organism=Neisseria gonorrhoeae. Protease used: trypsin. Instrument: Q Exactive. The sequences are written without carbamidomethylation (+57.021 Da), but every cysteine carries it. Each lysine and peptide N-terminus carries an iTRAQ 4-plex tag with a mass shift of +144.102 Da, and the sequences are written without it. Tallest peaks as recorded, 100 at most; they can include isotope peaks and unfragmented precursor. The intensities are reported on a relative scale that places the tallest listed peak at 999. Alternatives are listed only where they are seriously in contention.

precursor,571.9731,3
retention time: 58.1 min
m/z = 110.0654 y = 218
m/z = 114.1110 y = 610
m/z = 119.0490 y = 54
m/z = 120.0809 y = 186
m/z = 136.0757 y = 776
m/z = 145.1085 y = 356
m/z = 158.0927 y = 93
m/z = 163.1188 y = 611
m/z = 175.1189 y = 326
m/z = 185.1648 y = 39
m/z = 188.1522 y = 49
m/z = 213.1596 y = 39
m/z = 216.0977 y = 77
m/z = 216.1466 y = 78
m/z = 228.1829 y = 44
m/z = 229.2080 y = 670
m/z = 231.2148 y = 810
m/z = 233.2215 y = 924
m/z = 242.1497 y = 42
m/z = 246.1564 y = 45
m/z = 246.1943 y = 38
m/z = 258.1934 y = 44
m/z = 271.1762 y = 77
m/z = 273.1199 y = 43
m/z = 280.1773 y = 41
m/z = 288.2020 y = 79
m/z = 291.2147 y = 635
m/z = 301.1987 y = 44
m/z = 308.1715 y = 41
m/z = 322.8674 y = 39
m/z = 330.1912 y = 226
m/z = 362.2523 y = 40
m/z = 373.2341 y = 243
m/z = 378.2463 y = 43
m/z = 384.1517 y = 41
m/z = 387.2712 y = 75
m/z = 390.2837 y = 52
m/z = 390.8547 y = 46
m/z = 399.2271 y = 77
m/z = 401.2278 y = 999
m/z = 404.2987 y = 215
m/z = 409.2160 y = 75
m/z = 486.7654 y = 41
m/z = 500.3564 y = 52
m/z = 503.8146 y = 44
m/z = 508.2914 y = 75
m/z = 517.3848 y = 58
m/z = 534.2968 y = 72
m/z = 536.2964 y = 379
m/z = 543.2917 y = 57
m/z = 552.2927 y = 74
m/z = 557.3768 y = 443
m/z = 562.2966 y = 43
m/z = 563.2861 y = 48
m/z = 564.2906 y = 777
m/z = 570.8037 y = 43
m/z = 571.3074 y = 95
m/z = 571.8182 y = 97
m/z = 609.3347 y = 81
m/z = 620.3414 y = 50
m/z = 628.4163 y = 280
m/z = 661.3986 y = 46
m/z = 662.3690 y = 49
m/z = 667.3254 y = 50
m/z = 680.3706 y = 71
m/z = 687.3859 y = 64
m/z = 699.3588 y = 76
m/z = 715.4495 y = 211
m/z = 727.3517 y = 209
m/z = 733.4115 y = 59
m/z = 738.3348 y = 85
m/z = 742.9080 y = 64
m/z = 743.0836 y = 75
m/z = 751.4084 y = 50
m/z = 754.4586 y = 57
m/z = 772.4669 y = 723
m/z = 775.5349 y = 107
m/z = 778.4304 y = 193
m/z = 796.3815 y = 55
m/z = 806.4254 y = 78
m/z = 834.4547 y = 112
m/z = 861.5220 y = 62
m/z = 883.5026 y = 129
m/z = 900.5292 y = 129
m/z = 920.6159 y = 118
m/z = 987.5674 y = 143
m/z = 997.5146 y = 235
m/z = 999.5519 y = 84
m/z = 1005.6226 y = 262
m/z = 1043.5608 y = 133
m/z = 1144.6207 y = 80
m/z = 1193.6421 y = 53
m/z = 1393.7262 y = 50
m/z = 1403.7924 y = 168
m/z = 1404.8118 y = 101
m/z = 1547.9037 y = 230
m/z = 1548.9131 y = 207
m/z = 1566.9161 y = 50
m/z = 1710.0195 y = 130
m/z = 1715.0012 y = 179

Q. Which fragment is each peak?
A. 114.1110 is reporter, 136.0757 is imm Y, 145.1085 is cleaved tag, 158.0927 is y1-NH3, 175.1189 is y1, 188.1522 is a1, 216.0977 is int GSA, 216.1466 is b1, 242.1497 is int AGL, 271.1762 is y2-NH3, 273.1199 is int SQG, 288.2020 is y2, 330.1912 is b2, 373.2341 is a3, 387.2712 is y3, 401.2278 is b3, 500.3564 is y4, 536.2964 is a4, 557.3768 is y5, 564.2906 is b4, 628.4163 is y6, 699.3588 is a5, 715.4495 is y7, 727.3517 is b5, 754.4586 is y8-H2O, 772.4669 is y8, 796.3815 is b6-H2O, 883.5026 is y9-NH3, 900.5292 is y9, 987.5674 is y10

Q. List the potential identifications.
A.
1. ANAYYSQGSAGLVLR	very high

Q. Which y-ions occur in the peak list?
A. y1, y2, y3, y4, y5, y6, y7, y8, y9 and y10.